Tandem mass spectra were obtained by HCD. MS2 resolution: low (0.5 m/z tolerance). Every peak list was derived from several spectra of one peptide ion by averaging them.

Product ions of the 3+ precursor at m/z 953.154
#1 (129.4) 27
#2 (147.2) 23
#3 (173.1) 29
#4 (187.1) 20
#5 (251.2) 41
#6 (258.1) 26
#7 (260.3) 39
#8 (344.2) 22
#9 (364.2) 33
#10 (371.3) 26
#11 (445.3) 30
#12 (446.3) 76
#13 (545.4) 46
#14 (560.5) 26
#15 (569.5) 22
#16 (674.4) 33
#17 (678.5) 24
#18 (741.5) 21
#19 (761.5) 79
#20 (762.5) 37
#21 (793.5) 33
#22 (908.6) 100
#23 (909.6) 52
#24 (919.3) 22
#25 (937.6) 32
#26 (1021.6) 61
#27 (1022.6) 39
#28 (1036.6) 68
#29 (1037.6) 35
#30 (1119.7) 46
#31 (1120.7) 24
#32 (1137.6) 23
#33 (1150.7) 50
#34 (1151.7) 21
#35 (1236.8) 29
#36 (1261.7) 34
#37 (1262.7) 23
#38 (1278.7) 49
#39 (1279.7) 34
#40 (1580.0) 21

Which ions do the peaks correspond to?
y1+ 147.2 | b2+ 251.2 | y2+ 260.3 | b3+ 364.2 | y3-H2O+ 371.3 | y4+ 446.3 | y5+ 545.4 | b11-H2O++ 560.5 | b11++ 569.5 | y6+ 674.4 | b6+ 678.5 | y7+ 761.5 | y7+ M+1 762.5 | b7+ 793.5 | y8+ 908.6 | y8+ M+1 909.6 | b17++ 919.3 | b9+ 937.6 | y9+ 1021.6 | y9+ M+1 1022.6 | b10+ 1036.6 | b10+ M+1 1037.6 | b11-H2O+ 1119.7 | b11-H2O+ M+1 1120.7 | b11+ 1137.6 | y10+ 1150.7 | y10+ M+1 1151.7 | b12+ 1236.8 | y11-NH3+ 1261.7 | y11-NH3+ M+1 1262.7 | y11+ 1278.7 | y11+ M+1 1279.7 | b15+ 1580.0

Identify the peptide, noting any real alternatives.
LHISNLDSGVTVEDVQELFSEVGELK (confidence 0.99)

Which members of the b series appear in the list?
b2, b3, b6, b7, b9, b10, b11, b12, b15 and b17.

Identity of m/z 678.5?
The ion observed at m/z 678.5 is b6+. It represents the first 6 residues (LHISNL), charge 1+.

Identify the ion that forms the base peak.
What appears at m/z 908.6 is y8+, namely the last 8 residues (FSEVGELK), charge 1+.